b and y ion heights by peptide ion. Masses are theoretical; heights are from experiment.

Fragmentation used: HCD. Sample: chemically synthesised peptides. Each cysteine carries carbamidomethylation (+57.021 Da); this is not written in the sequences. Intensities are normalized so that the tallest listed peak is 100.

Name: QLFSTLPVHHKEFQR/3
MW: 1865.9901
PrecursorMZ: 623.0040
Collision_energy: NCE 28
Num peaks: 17
175.12 8 y(1)
242.15 15 b(2)
389.22 6 b(3)
422.72 11 y(6) 2+
450.25 4 y(3)
491.25 13 y(7) 2+
579.29 6 y(4)
589.31 85 y(9) 2+
645.86 32 y(10) 2+
696.38 34 y(11) 2+
707.38 6 y(5)
739.90 72 y(12) 2+
813.43 100 y(13) 2+
844.44 11 y(6)
869.97 6 y(14) 2+
981.50 4 y(7)
1177.62 8 y(9)

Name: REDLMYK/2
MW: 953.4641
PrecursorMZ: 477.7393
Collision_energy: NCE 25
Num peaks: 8
147.11 42 y(1)
310.18 42 y(2)
401.18 29 b(3)
441.22 5 y(3)
514.26 26 b(4)
554.30 18 y(4)
645.30 100 b(5)
808.37 82 b(6)

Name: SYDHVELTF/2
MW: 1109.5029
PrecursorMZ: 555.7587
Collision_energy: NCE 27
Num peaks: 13
166.09 100 y(1)
251.10 2 b(2)
267.13 44 y(2)
366.15 2 b(6) 2+
380.22 1 y(3)
422.70 2 b(7) 2+
473.22 14 b(8) 2+
503.19 11 b(4)
602.26 21 b(5)
731.30 51 b(6)
844.38 68 b(7)
860.41 2 y(7)
945.43 35 b(8)

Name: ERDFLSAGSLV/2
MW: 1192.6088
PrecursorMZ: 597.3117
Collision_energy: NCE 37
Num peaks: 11
118.09 28 y(1)
231.17 37 y(2)
374.68 7 b(6) 2+
401.18 22 b(3)
548.25 19 b(4)
661.33 41 b(5)
748.36 59 b(6)
819.40 32 b(7)
876.42 69 b(8)
963.45 100 b(9)
1076.54 7 b(10)

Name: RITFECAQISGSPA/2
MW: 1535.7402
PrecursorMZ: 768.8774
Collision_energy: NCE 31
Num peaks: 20
187.11 100 y(2)
270.19 2 b(2)
274.14 6 y(3)
371.24 2 b(3)
418.19 3 y(5)
439.71 6 b(7) 2+
503.74 5 b(8) 2+
518.31 2 b(4)
531.28 2 y(6)
560.28 3 b(9) 2+
603.80 3 b(10) 2+
632.31 1 b(11) 2+
647.35 6 b(5)
807.38 5 b(6)
878.42 7 b(7)
1006.48 20 b(8)
1119.56 13 b(9)
1206.59 6 b(10)
1263.61 7 b(11)
1350.65 39 b(12)